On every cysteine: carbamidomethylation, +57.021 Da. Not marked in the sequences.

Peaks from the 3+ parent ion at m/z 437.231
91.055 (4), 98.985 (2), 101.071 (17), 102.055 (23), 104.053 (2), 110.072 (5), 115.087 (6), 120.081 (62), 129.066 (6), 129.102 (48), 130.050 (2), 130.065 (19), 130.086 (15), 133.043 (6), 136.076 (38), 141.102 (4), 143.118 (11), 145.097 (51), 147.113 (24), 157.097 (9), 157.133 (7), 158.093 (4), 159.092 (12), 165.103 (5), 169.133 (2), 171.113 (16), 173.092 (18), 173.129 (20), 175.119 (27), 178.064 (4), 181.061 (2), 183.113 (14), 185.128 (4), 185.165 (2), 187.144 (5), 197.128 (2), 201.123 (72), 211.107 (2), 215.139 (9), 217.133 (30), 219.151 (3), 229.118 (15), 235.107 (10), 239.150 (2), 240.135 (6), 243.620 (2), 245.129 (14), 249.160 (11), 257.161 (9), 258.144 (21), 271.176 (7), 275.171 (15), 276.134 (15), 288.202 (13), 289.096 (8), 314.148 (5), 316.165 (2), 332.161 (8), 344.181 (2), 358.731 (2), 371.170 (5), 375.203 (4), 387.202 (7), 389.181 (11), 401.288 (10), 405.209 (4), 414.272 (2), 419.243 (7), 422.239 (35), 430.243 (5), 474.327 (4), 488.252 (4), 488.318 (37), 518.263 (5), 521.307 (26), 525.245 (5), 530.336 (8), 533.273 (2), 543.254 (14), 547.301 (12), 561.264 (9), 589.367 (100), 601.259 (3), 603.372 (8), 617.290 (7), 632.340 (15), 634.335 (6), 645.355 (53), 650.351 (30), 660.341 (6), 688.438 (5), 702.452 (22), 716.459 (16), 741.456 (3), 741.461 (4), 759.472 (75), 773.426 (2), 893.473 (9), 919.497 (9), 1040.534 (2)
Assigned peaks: [(147.11, "y1"), (275.17, "y2"), (422.24, "y3"), (521.31, "y4"), (650.35, "y5"), (893.47, "y8"), (1040.53, "y9"), (173.09, "b2"), (561.26, "b6"), (660.34, "b7"), (129.10, "y1-18"), (130.09, "y1-17"), (257.16, "y2-18"), (258.14, "y2-17"), (405.21, "y3-17"), (632.34, "y5-18"), (543.25, "b6-18"), (145.10, "a2"), (533.27, "a6"), (314.15, "internal PFS-18"), (316.17, "internal APF"), (332.16, "internal PFS"), (375.20, "internal VFQ"), (389.18, "internal PFSG"), (488.25, "internal PFSGV"), (617.29, "internal PFSGVE"), (101.07, "imm Q"), (102.06, "imm E"), (120.08, "imm F")]
Call: TAPFSGVEVFQK
Probability correct: 0.99
PTMs: none | Elemental formula: C61H92N14O18 | Matched intensity: 36% | Bond coverage: 9 of 11 | Protein match: Thypedin (NEMVEDRAFT_v1g238389, A7RHW3) | Measured neutral mass: 1308.671 Da | Stretches of unproven order: T1-A2, S5-G6

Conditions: Origin (species): Nematostella vectensis. Digest: trypsin. Measurements were performed with Q Exactive as the instrument. Charge deconvolution was applied to those fragments whose charge was readable.